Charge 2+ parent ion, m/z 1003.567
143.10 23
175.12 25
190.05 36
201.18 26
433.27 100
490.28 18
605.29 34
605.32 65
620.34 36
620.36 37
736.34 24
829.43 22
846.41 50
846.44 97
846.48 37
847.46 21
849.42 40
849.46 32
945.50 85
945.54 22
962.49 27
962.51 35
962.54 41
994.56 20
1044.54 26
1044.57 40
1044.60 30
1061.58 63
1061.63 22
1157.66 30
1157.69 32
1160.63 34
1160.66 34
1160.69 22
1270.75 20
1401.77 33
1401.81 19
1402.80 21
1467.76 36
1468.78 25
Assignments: y(1) (175.12) | b(1) (433.27) | b(2) (490.28) | b(3) (605.32) | y(6) (620.36) | y(8)-NH3 (829.43) | y(8) (846.44) | b(5) (849.46) | y(9) (945.50) | b(6) (962.54) | prec-H2O(2+) (994.56) | b(7)-NH3 (1044.57) | y(10) (1044.60) | b(7) (1061.58) | y(11) (1157.66) | b(8) (1160.66) | y(12) (1270.75) | y(13) (1401.81)
Suggested sequence: [+304.2054]-QGDMLLVVPEGAFAVR
Estimated confidence: 0.99
Matched intensity: 54%
Cleavages seen: 10 of 15
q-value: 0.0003
Precursor neutral mass: 2005.119 Da
Residues whose order the peaks leave open: P9-E10, G11-V15

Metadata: Sample source (organism): Arachis hypogaea. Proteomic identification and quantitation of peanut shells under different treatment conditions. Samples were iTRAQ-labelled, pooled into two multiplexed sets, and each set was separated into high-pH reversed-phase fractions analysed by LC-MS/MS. Conditions of this sample: run type: fraction series; material: shell; extract: high-pH reversed-phase peptide fraction; itraq channels: mixed treatment conditions. The protease used was trypsin. MS/MS acquired on TripleTOF 5600.